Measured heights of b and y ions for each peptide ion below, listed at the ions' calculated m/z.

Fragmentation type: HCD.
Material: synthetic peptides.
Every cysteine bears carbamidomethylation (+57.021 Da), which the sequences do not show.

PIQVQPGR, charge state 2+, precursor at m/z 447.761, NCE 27
- 175.119=2 = y(1)
- 211.144=35 = b(2)
- 232.140=1 = y(2)
- 329.193=26 = y(3)
- 339.203=29 = b(3)
- 342.693=4 = y(6)^2
- 399.235=6 = y(7)^2
- 438.271=7 = b(4)
- 457.252=22 = y(4)
- 556.320=42 = y(5)
- 566.330=5 = b(5)
- 684.379=100 = y(6)
- 797.463=18 = y(7)

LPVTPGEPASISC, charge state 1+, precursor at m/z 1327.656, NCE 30
- 211.144=4 = b(2)
- 266.081=11 = y(2)
- 411.260=18 = b(4)
- 634.286=88 = y(6)
- 694.377=37 = b(7)
- 862.467=6 = b(9)
- 917.403=100 = y(9)
- 949.499=10 = b(10)
- 1018.451=18 = y(10)
- 1062.583=12 = b(11)

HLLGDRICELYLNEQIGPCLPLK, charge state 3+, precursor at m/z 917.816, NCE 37
- 147.113=36 = y(1)
- 251.150=92 = b(2)
- 260.197=21 = y(2)
- 357.250=100 = y(3)
- 364.234=8 = b(3)
- 470.334=17 = y(4)
- 513.294=8 = y(9)^2
- 547.774=45 = b(9)^2
- 604.316=56 = b(10)^2
- 685.848=44 = b(11)^2
- 727.417=19 = y(6)
- 742.390=9 = b(12)^2
- 784.439=48 = y(7)
- 799.411=18 = b(13)^2
- 863.933=10 = b(14)^2
- 897.523=16 = y(8)
- 1094.541=30 = b(9)
- 1207.625=21 = b(10)
- 1370.688=14 = b(11)
- 1483.773=10 = b(12)

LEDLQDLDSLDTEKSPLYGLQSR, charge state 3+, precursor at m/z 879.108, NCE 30
- 175.119=18 = y(1)
- 243.134=49 = b(2)
- 262.151=8 = y(2)
- 358.161=100 = b(3)
- 390.210=8 = y(3)
- 467.261=7 = y(8)^2
- 471.245=16 = b(4)
- 560.315=33 = y(5)
- 599.304=7 = b(5)
- 714.330=8 = b(6)
- 723.378=17 = y(6)
- 747.383=6 = y(13)^2
- 847.441=32 = y(15)^2
- 904.955=23 = y(16)^2
- 933.515=64 = y(8)
- 961.497=29 = y(17)^2
- 1019.010=60 = y(18)^2
- 1020.547=49 = y(9)
- 1083.040=27 = y(19)^2
- 1139.582=16 = y(20)^2
- 1148.642=20 = y(10)
- 1197.095=45 = y(21)^2
- 1257.584=9 = b(11)
- 1261.616=10 = y(22)^2
- 1277.685=10 = y(11)
- 1378.733=9 = y(12)
- 1493.759=11 = y(13)

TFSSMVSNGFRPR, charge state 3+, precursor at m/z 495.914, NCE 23
- 175.119=1 = y(1)
- 249.123=11 = b(2)
- 272.172=1 = y(2)
- 336.155=1 = b(3)
- 373.706=1 = y(6)^2
- 417.222=2 = y(7)^2
- 423.187=1 = b(4)
- 466.757=4 = y(8)^2
- 532.277=4 = y(9)^2
- 554.228=1 = b(5)
- 575.793=12 = y(10)^2
- 619.309=100 = y(11)^2
- 653.296=1 = b(6)
- 692.843=4 = y(12)^2

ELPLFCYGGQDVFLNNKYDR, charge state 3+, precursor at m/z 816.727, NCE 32
- 175.119=44 = y(1)
- 243.134=27 = b(2)
- 290.146=10 = y(2)
- 340.187=16 = b(3)
- 405.199=5 = y(6)^2
- 453.209=23 = y(3)
- 453.271=4 = b(4)
- 461.741=6 = y(7)^2
- 535.275=15 = y(8)^2
- 581.304=12 = y(4)
- 584.809=14 = y(9)^2
- 600.339=6 = b(5)
- 642.323=7 = y(10)^2
- 695.347=17 = y(5)
- 706.352=11 = y(11)^2
- 734.863=16 = y(12)^2
- 763.373=65 = y(13)^2
- 809.390=56 = y(6)
- 844.905=94 = y(14)^2
- 922.474=45 = y(7)
- 924.920=89 = y(15)^2
- 998.455=100 = y(16)^2
- 1054.997=27 = y(17)^2
- 1069.542=60 = y(8)
- 1103.523=40 = y(18)^2
- 1168.611=20 = y(9)
- 1283.638=17 = y(10)
- 1468.718=8 = y(12)
- 1525.739=18 = y(13)
- 1688.803=8 = y(14)
- 1848.833=4 = y(15)